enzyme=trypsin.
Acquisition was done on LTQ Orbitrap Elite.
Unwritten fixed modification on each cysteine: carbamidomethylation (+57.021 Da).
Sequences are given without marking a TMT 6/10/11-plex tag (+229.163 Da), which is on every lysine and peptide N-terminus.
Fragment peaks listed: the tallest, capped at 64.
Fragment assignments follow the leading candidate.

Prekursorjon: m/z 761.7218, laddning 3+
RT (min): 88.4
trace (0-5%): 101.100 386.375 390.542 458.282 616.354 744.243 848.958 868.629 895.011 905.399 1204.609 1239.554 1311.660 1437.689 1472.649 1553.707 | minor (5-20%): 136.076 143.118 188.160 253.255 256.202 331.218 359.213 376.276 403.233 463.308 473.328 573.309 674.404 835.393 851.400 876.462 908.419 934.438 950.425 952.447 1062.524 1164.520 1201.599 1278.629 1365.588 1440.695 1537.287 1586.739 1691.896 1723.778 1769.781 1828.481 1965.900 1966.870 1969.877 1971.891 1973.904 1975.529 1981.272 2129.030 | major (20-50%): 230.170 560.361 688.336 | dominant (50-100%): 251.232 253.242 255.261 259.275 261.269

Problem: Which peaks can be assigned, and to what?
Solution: y1 (376.276), y2 (463.308), y3 (560.361), y4 (674.404), y6 (876.462), y8 (1062.524), b1 (359.213), b2 (458.282), b3 (573.309), b4 (688.336), b5 (851.400), b6 (952.447), y9-NH3 (1201.599), b6-H2O (934.438), b8-NH3 (1204.609), a1 (331.218), imm Y (136.076), cleaved tag (230.170)

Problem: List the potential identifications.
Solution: EVDDYTIRGEDSNPSK
Match probability: 99%

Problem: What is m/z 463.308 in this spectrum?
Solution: mz=463.308; ion=y2; description=the last 2 residues (SK), charge 1+

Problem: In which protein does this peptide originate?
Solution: Rootletin (MGAL_10B030738, A0A8B6DTX0), residues 56 to 71.

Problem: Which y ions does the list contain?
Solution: y1, y2, y3, y4, y6 and y8.

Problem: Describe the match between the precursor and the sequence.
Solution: theoretical_mz=761.7217; error=+0.2 ppm.